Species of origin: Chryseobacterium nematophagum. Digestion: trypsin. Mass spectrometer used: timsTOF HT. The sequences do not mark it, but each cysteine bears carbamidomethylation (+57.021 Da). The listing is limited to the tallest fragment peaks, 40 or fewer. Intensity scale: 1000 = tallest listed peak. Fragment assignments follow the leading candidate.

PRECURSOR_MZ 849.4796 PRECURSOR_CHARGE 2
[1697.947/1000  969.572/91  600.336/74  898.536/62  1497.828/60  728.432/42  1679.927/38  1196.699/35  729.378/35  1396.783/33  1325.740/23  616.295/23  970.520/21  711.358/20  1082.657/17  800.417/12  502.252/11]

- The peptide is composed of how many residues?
  The peptide has 16 residues.

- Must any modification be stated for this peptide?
  None to report.

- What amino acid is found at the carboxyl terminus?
  K = lysine.

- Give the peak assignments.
  600.336 y5 | 728.432 y6 | 898.536 y8 | 969.572 y9 | 1082.657 y10 | 1196.699 y11 | 1325.740 y12 | 1396.783 y13 | 1497.828 y14 | 502.252 b5 | 616.295 b6 | 729.378 b7 | 800.417 b8 | 970.520 b10 | 1697.947 precursor

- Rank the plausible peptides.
  SLTAENIAGIKPVEQK (confident, 99%)

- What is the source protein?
  Peptidase S8 (D1632_14605, A0A3M7L7S0), residues 203 to 218; number of other genes with the same peptide: 1.

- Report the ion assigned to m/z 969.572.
  Ion y9 is the peak at m/z 969.572: the last 9 residues (AGIKPVEQK), charge 1+.

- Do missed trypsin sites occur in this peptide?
  There are none.